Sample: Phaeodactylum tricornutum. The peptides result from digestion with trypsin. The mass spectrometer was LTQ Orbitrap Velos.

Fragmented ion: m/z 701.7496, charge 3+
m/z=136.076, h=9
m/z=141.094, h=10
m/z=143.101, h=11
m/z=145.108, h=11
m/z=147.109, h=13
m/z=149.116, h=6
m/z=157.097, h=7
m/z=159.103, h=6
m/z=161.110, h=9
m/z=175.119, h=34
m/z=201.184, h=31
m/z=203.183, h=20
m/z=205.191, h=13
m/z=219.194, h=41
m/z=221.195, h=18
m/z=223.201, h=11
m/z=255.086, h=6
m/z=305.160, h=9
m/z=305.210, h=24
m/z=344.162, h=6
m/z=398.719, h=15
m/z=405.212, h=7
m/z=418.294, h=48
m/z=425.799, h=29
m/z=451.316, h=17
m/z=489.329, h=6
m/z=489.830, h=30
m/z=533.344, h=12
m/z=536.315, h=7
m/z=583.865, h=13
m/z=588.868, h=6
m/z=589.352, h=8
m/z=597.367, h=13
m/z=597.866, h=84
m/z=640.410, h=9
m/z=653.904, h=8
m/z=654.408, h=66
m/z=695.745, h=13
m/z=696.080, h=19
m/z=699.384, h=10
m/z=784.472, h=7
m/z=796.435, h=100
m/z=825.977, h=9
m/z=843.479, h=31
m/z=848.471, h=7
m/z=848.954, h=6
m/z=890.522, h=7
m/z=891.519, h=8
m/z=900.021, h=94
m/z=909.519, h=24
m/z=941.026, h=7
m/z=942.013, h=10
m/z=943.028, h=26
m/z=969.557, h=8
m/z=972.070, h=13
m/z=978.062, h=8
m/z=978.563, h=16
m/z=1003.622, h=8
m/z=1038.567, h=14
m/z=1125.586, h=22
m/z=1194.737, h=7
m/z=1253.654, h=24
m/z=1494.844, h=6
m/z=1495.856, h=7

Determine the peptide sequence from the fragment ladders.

In neutral form, the 3+ precursor at m/z 701.7496 has a mass of 2102.227 Da.

y ladder as read from the C-terminus, with water plus a proton (19.018) as the base:
y1 175.119: +156.101 = R
y? 536.315: +361.196 = an unresolved gap
y? 699.384: +163.069 = Y
y? 796.435: +97.051 = P
y? 909.519: +113.084 = L/I
y? 1038.567: +129.048 = E
y? 1125.586: +87.019 = S
y? 1253.654: +128.068 = Q
MH+ minus the last y ion: 849.58 = a gap, perhaps K(+304.21) + L/I, after taking off the terminal +304.21

The b series goes from the N-terminus, and its starting value is a proton (1.007):
b1 418.294: +417.287 = L/I with the terminal +304.21
b? 1194.737: +776.443 = an unresolved gap

Joining the ladders at b 418.294 and y 1253.654: 432.29 = K(+304.21)

The steps fix (+304.21)-LK(+304.21)QSELPY{361.196}R, where a mass stands for residues that they leave open. Any L could be I.

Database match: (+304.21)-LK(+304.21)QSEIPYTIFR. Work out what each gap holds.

Gap 361.196 -> TIF (361.200)
The whole peptide comes to 2102.235 Da, against 2102.227 measured.

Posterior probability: 99%
Assignments: y1 = 175.119, y4 = 536.315, y5 = 699.384, y6 = 796.435, y6^2+ = 398.719, y7 = 909.519, y8 = 1038.567, y9 = 1125.586, y10 = 1253.654, y11^2+ = 843.479, b1 = 418.294, b2^2+ = 425.799, b3^2+ = 489.830, b4^2+ = 533.344, b5 = 1194.737, b5^2+ = 597.866, b6^2+ = 654.408, b8^2+ = 784.472, b10^2+ = 891.519, y2-NH3 = 305.160, b5-H2O^2+ = 588.868, b5-NH3^2+ = 589.352, b9-H2O^2+ = 825.977, p-H2O^3+ = 695.745, p-NH3^3+ = 696.080, Imm-Y = 136.076, cleaved tag = 305.210